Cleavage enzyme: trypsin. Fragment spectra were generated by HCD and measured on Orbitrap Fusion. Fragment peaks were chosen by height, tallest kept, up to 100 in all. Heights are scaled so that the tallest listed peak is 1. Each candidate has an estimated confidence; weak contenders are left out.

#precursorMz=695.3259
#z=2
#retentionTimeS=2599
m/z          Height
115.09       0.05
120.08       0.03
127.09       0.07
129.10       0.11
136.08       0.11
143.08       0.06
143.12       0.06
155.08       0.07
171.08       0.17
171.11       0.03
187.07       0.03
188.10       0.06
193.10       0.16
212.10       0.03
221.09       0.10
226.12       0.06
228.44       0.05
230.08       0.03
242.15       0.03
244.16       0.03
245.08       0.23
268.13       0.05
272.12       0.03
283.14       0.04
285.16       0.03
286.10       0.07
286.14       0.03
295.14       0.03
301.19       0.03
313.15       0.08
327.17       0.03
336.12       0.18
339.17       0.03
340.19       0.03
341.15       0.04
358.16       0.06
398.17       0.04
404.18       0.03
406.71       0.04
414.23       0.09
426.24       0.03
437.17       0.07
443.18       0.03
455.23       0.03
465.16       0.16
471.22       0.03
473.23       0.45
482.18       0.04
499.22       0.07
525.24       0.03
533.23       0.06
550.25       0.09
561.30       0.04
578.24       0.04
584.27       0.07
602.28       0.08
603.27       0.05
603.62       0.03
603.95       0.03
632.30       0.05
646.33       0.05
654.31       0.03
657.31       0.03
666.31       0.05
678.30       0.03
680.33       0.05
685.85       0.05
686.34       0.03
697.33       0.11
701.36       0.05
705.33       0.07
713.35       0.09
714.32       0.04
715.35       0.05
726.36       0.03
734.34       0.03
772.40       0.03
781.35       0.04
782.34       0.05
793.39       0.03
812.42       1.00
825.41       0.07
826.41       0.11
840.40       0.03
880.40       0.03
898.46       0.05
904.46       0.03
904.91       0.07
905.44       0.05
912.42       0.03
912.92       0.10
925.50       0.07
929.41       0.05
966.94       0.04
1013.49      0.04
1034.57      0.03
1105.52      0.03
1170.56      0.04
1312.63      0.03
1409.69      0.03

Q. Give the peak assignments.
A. 473.23: y(4); 602.28: y(5) +E; 715.35: y(6) +L; 812.42: y(7) +P; 406.71: y(7)^2+; 925.50: y(8) +I; 221.09: b(2) +GY; 336.12: b(3) +D; 465.16: b(4) +E; 578.24: b(5) +I; 129.10: y(1)-H2O; 455.23: y(4)-H2O; 584.27: y(5)-H2O; 193.10: a(2); 437.17: a(4); 550.25: a(5); 341.15: int(EPN); 358.16: int(DEI); 666.31: int(PLEPND); 136.08: imm. Y

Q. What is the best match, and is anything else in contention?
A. GYDEIPLEPNDK, probability 0.90